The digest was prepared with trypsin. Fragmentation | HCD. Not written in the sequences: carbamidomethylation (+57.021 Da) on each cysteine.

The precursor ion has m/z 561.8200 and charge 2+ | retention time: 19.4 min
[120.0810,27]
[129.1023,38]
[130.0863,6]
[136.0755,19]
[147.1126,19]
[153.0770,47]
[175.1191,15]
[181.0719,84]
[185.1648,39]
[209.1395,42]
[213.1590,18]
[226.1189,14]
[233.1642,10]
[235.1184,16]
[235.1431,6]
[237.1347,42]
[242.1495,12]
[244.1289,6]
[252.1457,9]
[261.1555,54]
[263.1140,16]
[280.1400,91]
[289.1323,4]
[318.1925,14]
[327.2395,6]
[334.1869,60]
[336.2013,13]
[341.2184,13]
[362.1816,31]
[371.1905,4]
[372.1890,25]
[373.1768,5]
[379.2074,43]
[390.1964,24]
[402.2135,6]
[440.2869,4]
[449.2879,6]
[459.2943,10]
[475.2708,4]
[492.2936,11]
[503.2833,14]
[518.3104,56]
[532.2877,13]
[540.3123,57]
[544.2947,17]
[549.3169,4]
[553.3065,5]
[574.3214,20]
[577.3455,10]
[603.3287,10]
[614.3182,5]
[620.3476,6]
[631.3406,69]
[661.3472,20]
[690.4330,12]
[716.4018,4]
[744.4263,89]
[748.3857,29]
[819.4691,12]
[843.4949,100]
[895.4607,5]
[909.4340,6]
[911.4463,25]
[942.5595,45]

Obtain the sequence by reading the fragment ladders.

The precursor at m/z 561.8200, charge 2+, has a neutral mass of 1121.625 Da.

y series, C-terminal residue first, counted from water plus a proton (19.018):
y1 147.1126: +128.0948 = K
y2 261.1555: +114.0429 = N
y3 390.1964: +129.0409 = E
y4 503.2833: +113.0869 = L/I
y5 574.3214: +71.0381 = A
y6 631.3406: +57.0192 = G
y7 744.4263: +113.0857 = L/I
y8 843.4949: +99.0686 = V
y9 942.5595: +99.0646 = V
The whole peptide (MH+) lies 180.07 above the last y ion, matching H with the terminal +43.01

Start at 1.007 (a proton) and follow the b series from the N-terminus:
b1 181.0719: +180.0646 = H with the terminal +43.01
b2 280.1400: +99.0681 = V
b3 379.2074: +99.0674 = V
b4 492.2936: +113.0862 = L/I
b5 549.3169: +57.0233 = G
b6 620.3476: +71.0307 = A

The sequence assigned to this spectrum is [Carbamyl]-HVVLGAIENK, and its computed mass is 1121.619 Da. The mass differences alone cannot distinguish L from I.

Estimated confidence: 0.99
Fragment assignments:
129.1023	y1-H2O
130.0863	y1-NH3
147.1126	y1
153.0770	a1
181.0719	b1
185.1648	VL-CO internal
213.1590	VL internal
242.1495	LGA internal
244.1289	y2-NH3
252.1457	a2
261.1555	y2
280.1400	b2
341.2184	VLGA internal
371.1905	GAIE internal
372.1890	y3-H2O
373.1768	y3-NH3
379.2074	b3
390.1964	y3
492.2936	b4
503.2833	y4
549.3169	b5
553.3065	parent-NH3++
574.3214	y5
614.3182	y6-NH3
620.3476	b6
631.3406	y6
744.4263	y7
843.4949	y8
942.5595	y9